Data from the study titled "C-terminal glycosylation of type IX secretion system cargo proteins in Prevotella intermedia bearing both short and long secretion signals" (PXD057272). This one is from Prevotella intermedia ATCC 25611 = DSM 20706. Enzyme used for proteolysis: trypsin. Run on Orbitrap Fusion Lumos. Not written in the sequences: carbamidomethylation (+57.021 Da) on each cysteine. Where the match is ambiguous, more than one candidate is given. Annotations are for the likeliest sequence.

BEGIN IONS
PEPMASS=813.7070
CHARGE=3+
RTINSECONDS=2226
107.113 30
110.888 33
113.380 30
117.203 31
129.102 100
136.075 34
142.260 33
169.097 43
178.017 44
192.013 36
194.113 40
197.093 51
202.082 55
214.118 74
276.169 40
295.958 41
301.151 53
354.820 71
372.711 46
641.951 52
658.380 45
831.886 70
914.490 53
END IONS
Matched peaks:
914.490,y7
831.886,y13 2+
214.118,b2
301.151,b3
129.102,y1-H2O
197.093,b2-NH3
202.082,internal SGG
Best candidate: VNSGGGSAFASEQM[+15.9949]WHQIM[+15.9949]ELK
Assignment confidence: 60%
Neutral mass: 2438.099 Da